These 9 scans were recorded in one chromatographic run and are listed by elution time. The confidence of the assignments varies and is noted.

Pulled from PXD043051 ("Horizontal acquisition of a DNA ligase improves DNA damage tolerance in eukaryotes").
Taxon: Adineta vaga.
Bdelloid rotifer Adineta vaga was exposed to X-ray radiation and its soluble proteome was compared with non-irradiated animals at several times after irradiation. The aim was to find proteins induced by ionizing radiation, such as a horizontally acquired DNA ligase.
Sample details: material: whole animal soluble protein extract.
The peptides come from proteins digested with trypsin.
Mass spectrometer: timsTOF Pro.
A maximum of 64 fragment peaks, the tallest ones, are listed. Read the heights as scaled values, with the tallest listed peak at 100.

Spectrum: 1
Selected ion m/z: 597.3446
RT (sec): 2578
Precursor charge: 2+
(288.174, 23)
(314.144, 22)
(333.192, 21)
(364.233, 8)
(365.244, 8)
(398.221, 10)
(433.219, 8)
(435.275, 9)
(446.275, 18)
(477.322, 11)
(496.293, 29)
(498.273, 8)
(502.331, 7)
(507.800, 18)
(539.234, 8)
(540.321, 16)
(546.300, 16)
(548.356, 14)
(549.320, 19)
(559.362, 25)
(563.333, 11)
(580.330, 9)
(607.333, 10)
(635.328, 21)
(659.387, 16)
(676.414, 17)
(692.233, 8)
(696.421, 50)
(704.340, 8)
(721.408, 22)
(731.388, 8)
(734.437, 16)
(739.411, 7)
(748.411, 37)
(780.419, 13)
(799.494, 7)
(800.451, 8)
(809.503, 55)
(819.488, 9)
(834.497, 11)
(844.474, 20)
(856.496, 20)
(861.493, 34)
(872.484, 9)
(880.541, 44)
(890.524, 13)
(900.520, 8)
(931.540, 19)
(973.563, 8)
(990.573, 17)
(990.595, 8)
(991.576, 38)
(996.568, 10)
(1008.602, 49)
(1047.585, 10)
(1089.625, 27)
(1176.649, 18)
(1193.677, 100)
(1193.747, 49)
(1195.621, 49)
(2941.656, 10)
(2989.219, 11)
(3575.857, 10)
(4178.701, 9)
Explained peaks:
mz,ion
314.144,b3+
333.192,y2+
364.233,internal LHL
435.275,internal ALHL
446.275,y3+
477.322,internal LHLI
496.293,y8-NH3++
498.273,b5+
540.321,y9++
559.362,y4+
607.333,a6+
635.328,b6+
696.421,y5+
731.388,b7-NH3+
748.411,b7+
809.503,y6+
844.474,b8-NH3+
861.493,b8+
880.541,y7+
991.576,y8-NH3+
1008.602,y8+
1047.585,b9+
1193.677,parent+
First choice: NAQALHLIWK (confidence 0.99)

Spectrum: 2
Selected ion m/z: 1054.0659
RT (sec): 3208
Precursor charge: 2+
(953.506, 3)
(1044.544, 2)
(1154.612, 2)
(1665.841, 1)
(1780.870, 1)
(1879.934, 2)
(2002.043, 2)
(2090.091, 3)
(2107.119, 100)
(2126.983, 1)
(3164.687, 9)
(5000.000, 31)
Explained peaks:
mz,ion
953.506,y8+
1154.612,b10+
2107.119,parent+
First choice: NQQTLVENKVPAFQSIYK (confidence 0.60)

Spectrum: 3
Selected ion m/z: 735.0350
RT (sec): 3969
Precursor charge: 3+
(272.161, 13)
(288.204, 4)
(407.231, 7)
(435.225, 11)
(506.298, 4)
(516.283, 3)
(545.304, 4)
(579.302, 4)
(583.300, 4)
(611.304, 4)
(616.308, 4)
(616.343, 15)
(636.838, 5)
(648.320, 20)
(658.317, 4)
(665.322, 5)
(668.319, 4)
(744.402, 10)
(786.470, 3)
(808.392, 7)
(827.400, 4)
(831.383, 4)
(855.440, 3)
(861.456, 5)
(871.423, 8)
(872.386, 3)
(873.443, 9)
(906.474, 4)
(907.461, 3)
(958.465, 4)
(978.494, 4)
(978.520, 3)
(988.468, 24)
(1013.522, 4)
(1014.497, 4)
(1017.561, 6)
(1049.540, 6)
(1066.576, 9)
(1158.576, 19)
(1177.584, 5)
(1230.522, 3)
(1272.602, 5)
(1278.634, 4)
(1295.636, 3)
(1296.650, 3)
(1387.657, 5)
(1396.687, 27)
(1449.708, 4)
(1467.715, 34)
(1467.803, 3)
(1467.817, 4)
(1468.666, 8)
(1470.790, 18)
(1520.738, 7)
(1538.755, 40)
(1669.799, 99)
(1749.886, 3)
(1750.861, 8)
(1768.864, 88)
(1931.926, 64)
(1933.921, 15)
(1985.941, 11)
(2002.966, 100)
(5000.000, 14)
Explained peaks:
mz,ion
272.161,b3+
288.204,y2+
407.231,a4+
435.225,b4+
516.283,b5-H2O+
545.304,y4+
616.343,y5+
648.320,y11++
744.402,y6+
855.440,y7-H2O+
873.443,y7+
988.468,y8+
1158.576,y10+
1295.636,y11+
1296.650,y11+ isotope
1396.687,y12+
1449.708,y13-H2O+
1467.715,y13+
1520.738,y14-H2O+
1538.755,y14+
1669.799,y15+
1750.861,y16-H2O+
1768.864,y16+
1931.926,y17+
1985.941,y18-NH3+
2002.966,y18+
First choice: SLAYVMAATHGLDEQAEQLR (confidence 0.99)

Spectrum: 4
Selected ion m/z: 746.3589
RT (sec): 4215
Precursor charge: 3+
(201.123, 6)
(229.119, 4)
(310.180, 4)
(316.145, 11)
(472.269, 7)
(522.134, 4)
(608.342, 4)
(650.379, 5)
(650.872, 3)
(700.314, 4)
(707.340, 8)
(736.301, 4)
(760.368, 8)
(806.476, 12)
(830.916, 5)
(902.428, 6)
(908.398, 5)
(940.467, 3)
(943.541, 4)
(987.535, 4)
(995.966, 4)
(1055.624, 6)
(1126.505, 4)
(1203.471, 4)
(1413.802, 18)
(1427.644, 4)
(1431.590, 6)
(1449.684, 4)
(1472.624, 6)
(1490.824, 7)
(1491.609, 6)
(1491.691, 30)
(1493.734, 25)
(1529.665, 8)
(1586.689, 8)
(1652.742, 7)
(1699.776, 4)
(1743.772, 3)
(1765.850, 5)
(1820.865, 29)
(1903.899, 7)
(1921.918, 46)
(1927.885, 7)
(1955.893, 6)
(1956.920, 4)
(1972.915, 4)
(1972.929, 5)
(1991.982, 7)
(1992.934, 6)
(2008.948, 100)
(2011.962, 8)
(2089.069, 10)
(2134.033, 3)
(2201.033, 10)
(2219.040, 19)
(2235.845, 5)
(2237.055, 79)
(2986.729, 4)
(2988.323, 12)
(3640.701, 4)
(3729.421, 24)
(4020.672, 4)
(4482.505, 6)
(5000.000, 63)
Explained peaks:
mz,ion
201.123,a2+
229.119,b2+
310.180,y2+
316.145,b3+
472.269,y8++
522.134,internal C[+57.0215]DMD
608.342,y5+
650.379,y11++
806.476,y7+
830.916,y14++
902.428,y15-NH3++
943.541,y8+
995.966,y17-H2O++
1431.590,b12+
1743.772,b15+
1820.865,y15+
1903.899,y16-H2O+
1921.918,y16+
1927.885,b17+
2008.948,y17+
2237.055,parent+
First choice: DLSTC[+57.0215]DMDKVEHVVNAIYK (confidence 0.99)

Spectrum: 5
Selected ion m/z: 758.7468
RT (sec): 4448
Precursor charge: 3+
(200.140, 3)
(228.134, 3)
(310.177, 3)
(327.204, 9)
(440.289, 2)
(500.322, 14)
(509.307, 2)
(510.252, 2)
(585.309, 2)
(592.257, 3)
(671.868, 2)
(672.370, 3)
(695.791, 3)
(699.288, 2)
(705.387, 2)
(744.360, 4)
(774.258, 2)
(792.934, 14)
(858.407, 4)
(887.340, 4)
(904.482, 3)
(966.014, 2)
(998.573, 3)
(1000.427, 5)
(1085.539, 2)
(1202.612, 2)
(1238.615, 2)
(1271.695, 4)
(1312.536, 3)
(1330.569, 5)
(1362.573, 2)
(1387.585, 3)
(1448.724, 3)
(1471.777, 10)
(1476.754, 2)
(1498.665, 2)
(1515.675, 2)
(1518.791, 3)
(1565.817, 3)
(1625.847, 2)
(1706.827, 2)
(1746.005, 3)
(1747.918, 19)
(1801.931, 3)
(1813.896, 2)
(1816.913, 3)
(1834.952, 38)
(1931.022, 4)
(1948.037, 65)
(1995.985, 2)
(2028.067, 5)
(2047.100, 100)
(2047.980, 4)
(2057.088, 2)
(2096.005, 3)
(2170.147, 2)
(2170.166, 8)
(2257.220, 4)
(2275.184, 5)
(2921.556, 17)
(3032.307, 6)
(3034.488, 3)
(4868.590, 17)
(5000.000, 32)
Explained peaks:
mz,ion
200.140,a2+
228.134,b2+
310.177,b3-NH3+
327.204,b3+
440.289,b4+
500.322,y4+
509.307,b5-H2O+
671.868,y11++
672.370,b6-H2O+
792.934,y13++
966.014,y16-NH3++
998.573,y8+
1271.695,y10+
1471.777,y12+
1747.918,y14+
1834.952,y15+
1931.022,y16-NH3+
1948.037,y16+
2047.100,y17+
First choice: NIVLSYLEAC[+57.0215]LINRDPQKK (confidence 0.99)

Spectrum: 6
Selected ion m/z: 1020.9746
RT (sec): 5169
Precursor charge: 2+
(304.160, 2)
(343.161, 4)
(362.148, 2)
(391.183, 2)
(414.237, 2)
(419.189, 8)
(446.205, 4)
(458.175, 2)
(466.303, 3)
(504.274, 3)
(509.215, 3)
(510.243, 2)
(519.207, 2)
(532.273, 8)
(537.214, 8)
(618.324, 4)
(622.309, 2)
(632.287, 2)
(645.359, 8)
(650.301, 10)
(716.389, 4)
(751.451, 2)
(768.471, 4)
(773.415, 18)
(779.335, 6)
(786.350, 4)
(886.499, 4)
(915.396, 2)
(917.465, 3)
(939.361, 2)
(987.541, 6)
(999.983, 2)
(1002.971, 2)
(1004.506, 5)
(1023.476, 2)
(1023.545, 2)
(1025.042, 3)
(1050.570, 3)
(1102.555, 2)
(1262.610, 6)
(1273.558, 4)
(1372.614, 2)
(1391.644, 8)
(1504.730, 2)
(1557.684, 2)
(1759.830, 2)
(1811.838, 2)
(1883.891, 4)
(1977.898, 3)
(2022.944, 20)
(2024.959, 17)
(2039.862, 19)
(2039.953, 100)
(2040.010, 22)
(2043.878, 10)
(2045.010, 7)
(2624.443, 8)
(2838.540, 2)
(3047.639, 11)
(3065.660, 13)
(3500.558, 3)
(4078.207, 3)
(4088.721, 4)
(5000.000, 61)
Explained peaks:
mz,ion
304.160,y2+
419.189,y3+
509.215,a5+
519.207,b5-H2O+
532.273,y4+
537.214,b5+
632.287,b6-H2O+
645.359,y5+
650.301,b6+
716.389,y6+
773.415,y7+
779.335,b7+
886.499,y8+
939.361,b8+
987.541,y9+
1102.555,y10+
1262.610,y11+
1391.644,y12+
1504.730,y13+
1811.838,y15+
First choice: SAAC[+57.0215]FIEC[+57.0215]DTLGALLDER (confidence 0.99)

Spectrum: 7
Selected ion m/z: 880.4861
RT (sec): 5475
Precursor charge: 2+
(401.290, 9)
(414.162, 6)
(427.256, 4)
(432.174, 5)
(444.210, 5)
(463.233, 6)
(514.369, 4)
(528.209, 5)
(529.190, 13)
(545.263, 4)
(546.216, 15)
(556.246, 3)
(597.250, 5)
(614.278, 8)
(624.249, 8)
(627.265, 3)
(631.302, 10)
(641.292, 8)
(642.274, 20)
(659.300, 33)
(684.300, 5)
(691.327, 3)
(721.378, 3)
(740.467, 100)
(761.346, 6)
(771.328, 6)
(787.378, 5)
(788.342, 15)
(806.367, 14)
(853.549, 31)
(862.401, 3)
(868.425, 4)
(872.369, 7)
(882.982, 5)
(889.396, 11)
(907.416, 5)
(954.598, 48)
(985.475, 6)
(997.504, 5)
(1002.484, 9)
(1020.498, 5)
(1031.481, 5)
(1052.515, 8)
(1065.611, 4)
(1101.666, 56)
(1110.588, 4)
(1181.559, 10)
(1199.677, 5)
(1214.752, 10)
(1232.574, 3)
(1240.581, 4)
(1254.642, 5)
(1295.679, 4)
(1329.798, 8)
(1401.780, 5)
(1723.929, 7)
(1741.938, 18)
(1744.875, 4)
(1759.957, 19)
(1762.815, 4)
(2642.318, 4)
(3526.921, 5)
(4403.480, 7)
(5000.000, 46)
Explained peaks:
mz,ion
401.290,y3+
414.162,b4-H2O+
432.174,b4+
444.210,internal SENL
514.369,y4+
528.209,b5-H2O+
529.190,b5-NH3+
546.216,b5+
631.302,a6+
641.292,b6-H2O+
642.274,b6-NH3+
659.300,b6+
740.467,y6+
806.367,b7+
853.549,y7+
907.416,b8+
954.598,y8+
1002.484,b9-H2O+
1020.498,b9+
1101.666,y9+
1214.752,y10+
1759.957,parent+
First choice: NTSENLFTLPEIIIR (confidence 0.99)

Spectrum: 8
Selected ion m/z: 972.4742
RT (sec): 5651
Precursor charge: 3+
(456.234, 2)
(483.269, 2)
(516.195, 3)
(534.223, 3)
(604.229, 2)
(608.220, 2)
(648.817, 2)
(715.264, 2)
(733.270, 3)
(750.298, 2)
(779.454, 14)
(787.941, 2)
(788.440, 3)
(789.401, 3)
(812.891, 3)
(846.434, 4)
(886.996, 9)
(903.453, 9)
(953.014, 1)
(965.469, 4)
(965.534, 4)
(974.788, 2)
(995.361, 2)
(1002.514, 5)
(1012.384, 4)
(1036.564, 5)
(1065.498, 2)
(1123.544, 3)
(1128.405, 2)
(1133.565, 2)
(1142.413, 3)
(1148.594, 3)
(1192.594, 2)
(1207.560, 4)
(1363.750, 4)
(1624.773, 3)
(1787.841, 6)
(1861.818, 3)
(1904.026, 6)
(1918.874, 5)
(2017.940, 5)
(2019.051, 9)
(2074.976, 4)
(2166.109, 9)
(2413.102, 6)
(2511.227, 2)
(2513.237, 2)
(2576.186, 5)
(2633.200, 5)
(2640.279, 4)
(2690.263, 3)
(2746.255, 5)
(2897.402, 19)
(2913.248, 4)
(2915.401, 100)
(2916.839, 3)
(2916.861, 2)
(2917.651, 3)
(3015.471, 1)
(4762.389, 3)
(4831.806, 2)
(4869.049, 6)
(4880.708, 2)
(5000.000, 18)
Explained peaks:
mz,ion
456.234,y4+
483.269,y8++
534.223,b4+
604.229,b5-NH3+
733.270,b6-NH3+
750.298,b6+
779.454,y7+
787.941,y14++
886.996,y16++
965.534,y8+
995.361,b8-NH3+
1012.384,b8+
1036.564,y9+
1861.818,b16-H2O+
1904.026,y17+
2019.051,y18+
2166.109,y19+
2511.227,y22+
2640.279,y23+
2915.401,parent+
First choice: QFEESEFDMPTPIQSIAWPILSHGR (confidence 0.99)

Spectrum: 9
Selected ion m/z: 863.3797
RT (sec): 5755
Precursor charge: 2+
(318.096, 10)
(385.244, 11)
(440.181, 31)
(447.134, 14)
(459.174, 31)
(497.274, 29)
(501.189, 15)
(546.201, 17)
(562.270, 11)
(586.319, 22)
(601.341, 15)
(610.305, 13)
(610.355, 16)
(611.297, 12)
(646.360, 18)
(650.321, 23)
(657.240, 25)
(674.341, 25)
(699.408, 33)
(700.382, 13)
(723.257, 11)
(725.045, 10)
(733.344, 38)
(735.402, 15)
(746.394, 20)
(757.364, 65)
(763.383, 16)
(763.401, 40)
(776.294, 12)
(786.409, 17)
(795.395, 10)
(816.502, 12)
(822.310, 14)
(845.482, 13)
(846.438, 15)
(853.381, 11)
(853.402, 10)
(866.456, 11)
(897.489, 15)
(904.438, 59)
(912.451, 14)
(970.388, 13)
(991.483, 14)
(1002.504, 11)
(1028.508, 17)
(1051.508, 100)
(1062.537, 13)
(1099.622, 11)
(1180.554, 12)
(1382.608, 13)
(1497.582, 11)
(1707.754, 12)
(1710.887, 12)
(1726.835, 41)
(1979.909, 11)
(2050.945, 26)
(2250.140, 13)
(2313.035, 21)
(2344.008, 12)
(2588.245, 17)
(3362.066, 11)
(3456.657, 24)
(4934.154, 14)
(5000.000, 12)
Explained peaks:
mz,ion
318.096,internal DDS
447.134,internal DDSE
459.174,b4+
546.201,b5+
610.305,y5+
657.240,b6-H2O+
757.364,y6+
822.310,b7+
904.438,y7+
1051.508,y8+
1180.554,y9+
1382.608,y11+
First choice: DIDDSEFFFNAMFK (confidence 0.99)